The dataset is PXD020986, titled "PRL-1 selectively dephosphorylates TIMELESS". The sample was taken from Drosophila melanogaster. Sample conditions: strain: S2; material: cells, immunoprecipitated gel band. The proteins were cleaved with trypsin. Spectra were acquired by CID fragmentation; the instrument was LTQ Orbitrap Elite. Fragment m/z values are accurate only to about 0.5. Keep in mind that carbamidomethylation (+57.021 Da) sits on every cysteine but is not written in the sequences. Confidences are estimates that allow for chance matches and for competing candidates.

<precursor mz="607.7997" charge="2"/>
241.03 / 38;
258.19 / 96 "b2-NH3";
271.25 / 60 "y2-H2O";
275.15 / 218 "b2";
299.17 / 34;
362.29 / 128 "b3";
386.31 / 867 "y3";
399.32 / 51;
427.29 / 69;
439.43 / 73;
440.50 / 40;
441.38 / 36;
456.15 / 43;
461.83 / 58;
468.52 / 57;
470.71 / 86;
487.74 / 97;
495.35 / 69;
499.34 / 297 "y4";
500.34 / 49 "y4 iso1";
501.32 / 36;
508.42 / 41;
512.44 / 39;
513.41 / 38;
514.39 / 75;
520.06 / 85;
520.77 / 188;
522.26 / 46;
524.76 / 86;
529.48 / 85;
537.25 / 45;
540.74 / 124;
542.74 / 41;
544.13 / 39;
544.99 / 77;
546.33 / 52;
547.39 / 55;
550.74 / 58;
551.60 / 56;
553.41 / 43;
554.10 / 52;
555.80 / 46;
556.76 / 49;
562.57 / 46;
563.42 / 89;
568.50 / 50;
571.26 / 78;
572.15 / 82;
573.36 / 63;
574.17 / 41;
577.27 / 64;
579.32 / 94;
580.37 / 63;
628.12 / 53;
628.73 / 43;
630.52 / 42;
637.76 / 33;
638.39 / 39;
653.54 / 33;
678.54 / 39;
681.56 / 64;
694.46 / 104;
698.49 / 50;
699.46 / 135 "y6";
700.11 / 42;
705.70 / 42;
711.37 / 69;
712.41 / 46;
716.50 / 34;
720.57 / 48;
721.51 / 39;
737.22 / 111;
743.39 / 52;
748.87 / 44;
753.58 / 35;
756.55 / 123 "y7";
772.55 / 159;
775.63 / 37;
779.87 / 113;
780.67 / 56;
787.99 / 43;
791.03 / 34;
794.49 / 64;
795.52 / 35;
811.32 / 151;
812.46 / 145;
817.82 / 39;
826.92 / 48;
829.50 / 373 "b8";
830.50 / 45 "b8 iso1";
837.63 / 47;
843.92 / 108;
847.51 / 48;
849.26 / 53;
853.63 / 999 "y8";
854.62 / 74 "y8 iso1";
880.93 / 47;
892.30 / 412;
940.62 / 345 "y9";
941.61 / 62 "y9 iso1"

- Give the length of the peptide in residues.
  The peptide is 11 residues long.

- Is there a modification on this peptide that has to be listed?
  None to report.

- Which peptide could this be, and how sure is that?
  {"NCSPGSLIPNR": "99%"}

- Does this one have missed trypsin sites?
  It has none.

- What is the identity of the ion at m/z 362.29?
  m/z 362.29 represents b3, namely the first 3 residues (NCS), charge 1+.

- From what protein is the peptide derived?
  Something that sticks like glue, isoform A (snama, Q9XZ21), residues 261 to 271.